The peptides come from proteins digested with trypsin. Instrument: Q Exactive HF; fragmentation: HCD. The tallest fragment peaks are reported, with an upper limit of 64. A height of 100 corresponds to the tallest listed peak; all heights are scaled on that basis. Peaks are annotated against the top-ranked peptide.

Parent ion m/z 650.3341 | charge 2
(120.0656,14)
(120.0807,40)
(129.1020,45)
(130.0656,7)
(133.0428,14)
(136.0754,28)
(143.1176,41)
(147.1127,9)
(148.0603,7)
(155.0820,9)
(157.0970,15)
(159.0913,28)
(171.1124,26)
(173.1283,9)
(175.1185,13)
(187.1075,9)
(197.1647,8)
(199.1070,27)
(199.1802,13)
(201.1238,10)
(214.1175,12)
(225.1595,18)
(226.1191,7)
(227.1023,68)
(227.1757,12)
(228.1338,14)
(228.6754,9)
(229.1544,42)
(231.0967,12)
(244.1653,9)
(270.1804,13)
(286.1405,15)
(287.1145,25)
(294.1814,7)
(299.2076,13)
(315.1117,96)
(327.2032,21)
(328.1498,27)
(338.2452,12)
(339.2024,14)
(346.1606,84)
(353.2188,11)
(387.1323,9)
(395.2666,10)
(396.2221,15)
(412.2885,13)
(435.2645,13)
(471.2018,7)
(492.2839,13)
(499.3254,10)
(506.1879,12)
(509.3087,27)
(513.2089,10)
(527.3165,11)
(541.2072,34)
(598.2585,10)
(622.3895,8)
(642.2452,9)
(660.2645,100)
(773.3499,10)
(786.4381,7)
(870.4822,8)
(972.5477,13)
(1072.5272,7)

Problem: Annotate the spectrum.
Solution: {"y6": 660.2645, "internal PGC(+57.02)": 315.1117, "y3": 346.1606, "a2": 129.1020, "internal PGC(+57.02)PE": 541.2072, "y3-H2O": 328.1498, "b6-H2O": 509.3087, "b4": 327.2032, "b2": 157.0970, "y1": 120.0656, "C(cam) immonium": 133.0428, "a4": 299.2076, "b3": 270.1804, "y4": 506.1879, "y2-H2O": 231.0967, "b6": 527.3165, "a6": 499.3254, "y7": 773.3499, "internal C(+57.02)PE": 387.1323, "b7-H2O": 622.3895}

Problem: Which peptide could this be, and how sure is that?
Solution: GVLGLSLPGC(+57.02)PET (confidence 0.99)

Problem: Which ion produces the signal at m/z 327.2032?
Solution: The peak at m/z 327.2032 comes from b4, that is, the first 4 residues (GVLG), charge 1+.

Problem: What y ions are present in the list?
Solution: y1, y3, y4, y6 and y7.